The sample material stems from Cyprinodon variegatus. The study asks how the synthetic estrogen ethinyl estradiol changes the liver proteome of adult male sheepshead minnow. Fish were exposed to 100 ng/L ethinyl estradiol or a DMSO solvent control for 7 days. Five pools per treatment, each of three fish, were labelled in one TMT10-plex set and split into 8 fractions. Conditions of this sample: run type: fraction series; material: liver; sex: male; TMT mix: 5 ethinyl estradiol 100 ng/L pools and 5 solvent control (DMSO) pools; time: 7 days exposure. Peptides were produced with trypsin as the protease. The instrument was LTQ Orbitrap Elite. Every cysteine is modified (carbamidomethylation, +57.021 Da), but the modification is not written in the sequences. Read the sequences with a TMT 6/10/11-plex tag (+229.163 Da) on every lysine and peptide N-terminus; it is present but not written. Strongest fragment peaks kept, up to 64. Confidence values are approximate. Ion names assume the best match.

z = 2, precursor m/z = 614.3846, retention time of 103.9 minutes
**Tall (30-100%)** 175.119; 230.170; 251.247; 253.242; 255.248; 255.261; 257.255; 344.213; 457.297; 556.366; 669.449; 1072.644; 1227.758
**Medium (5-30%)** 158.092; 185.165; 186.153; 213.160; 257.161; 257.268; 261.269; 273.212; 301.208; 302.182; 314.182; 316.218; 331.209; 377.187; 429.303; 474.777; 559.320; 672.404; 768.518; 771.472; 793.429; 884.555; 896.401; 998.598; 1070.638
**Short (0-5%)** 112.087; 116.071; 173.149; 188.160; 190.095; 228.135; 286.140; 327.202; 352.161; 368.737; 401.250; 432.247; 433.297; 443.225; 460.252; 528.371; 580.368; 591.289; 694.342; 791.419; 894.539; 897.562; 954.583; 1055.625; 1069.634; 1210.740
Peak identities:
m/z 112.087: immonium R-NH3
m/z 158.092: y1-NH3
m/z 175.119: y1
m/z 230.170: whole tag
m/z 257.161: y2-NH3
m/z 286.140: int VEG
m/z 314.182: y3-NH3
m/z 316.218: a1
m/z 331.209: y3
m/z 344.213: b1
m/z 429.303: a2
m/z 443.225: y4-NH3
m/z 457.297: b2
m/z 460.252: y4
m/z 528.371: a3
m/z 556.366: b3
m/z 559.320: y5
m/z 669.449: b4
m/z 672.404: y6
m/z 768.518: b5
m/z 771.472: y7
m/z 884.555: y8
m/z 897.562: b6
m/z 954.583: b7
m/z 1227.758: precursor
Best match: NIVLVEGVR - near certain, 99%
Modified residues: only the fixed ones; Mass error: -0.3 ppm; Bond coverage: 8 of 8; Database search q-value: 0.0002; From protein: Hydroxyacyl-CoA dehydrogenase trifunctional multienzyme complex subunit beta (A0A3Q2DRC6); Protein's organism: Cyprinodon variegatus; Observed mass: 1226.755 Da; Residues the ladder does not order: none